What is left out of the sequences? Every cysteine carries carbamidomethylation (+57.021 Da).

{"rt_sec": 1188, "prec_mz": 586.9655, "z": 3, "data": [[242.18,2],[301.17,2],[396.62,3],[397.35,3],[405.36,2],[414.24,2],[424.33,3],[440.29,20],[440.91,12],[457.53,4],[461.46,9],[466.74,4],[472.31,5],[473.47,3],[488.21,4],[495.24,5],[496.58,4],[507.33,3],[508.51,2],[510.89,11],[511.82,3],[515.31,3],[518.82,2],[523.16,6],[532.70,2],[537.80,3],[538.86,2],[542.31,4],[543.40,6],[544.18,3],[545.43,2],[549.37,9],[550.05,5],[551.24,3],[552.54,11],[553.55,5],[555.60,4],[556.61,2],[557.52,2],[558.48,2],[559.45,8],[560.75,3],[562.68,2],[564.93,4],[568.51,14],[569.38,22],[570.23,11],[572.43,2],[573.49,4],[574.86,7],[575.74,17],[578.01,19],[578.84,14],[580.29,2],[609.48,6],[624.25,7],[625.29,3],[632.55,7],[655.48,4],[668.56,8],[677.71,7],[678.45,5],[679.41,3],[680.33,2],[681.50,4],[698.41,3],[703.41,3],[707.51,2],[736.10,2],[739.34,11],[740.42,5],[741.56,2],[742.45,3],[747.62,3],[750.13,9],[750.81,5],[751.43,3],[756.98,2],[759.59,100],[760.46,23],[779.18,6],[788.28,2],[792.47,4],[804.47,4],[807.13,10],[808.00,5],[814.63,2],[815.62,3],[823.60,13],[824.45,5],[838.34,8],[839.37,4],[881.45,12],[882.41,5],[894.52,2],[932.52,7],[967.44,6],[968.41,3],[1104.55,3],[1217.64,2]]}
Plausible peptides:
1. LKYHLHEVDEAYNK: 99%
Elemental formula: C80H119N21O24
Monoisotopic mass: 1757.8737 Da
Mass error: +0.6 ppm
Bonds covered: 13 of 13
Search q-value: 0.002
Protein's organism: Chlamydomonas reinhardtii
Precursor neutral mass: 1757.875 Da
Residues whose order the peaks leave open: none
What each peak is: 424.33 -> y3+ | 495.24 -> y4+ | 624.25 -> y5+ | 739.34 -> y6+ | 838.34 -> y7+ | 967.44 -> y8+ | 1104.55 -> y9+ | 552.54 -> y9++ | 1217.64 -> y10+ | 759.59 -> y12++ | 823.60 -> y13++ | 549.37 -> y13+++ | 242.18 -> b2+ | 405.36 -> b3+ | 542.31 -> b4+ | 655.48 -> b5+ | 792.47 -> b6+ | 461.46 -> b7++ | 510.89 -> b8++ | 568.51 -> b9++ | 750.13 -> b12++ | 807.13 -> b13++ | 559.45 -> b9-H2O++ | 625.29 -> y5+ isotope | 740.42 -> y6+ isotope | 839.37 -> y7+ isotope | 968.41 -> y8+ isotope

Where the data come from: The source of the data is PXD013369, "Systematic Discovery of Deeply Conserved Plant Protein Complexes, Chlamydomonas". The sample is from Chlamydomonas reinhardtii. The enzyme used for digestion was trypsin. The method of fragmentation was CID. MS2 resolution: low (0.5 m/z tolerance).